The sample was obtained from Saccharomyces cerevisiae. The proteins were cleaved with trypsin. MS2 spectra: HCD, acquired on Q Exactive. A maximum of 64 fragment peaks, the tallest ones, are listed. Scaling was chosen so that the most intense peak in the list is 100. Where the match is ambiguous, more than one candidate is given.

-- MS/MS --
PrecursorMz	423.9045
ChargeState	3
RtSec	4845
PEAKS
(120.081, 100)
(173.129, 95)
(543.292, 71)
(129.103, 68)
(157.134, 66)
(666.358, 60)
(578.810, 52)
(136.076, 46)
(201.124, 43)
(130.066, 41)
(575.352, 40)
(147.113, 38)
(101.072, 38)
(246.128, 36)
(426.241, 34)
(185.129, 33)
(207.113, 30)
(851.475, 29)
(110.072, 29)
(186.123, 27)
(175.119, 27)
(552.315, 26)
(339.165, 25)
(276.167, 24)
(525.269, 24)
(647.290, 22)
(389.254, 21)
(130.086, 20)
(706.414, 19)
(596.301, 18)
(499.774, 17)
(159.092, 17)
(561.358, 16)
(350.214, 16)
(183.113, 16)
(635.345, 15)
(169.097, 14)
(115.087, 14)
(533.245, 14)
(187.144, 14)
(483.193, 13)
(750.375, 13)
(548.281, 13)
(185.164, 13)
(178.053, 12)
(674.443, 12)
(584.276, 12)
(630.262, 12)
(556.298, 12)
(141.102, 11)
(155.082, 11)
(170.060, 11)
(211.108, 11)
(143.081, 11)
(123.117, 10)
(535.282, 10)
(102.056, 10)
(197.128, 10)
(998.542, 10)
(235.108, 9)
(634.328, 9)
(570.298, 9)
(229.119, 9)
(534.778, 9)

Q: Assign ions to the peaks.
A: 120.08 -> immonium F; 136.08 -> immonium Y; 157.13 -> a(2)+; 175.12 -> y(1)+; 185.13 -> b(2)+; 186.12 -> y(3)-H2O++; 207.11 -> internal-SF-CO; 235.11 -> internal-SF; 276.17 -> y(2)+; 389.25 -> y(3)+; 426.24 -> y(6)++; 499.77 -> y(7)++; 534.78 -> y(8)-NH3++; 535.28 -> y(8)-NH3++ 13C; 543.29 -> y(8)++; 552.32 -> y(4)+; 570.30 -> y(9)-NH3++; 578.81 -> y(9)++; 666.36 -> y(5)+; 851.48 -> y(6)+; 998.54 -> y(7)+

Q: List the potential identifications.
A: LASFK(cam)NYLTR (high)

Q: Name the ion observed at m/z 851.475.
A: Assignment for m/z 851.475: y(6)+, i.e. the last 6 residues (KNYLTR), charge 1+.

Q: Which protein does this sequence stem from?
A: Low-affinity Fe(2+) transport protein (FET4, P40988), residues 164 to 173.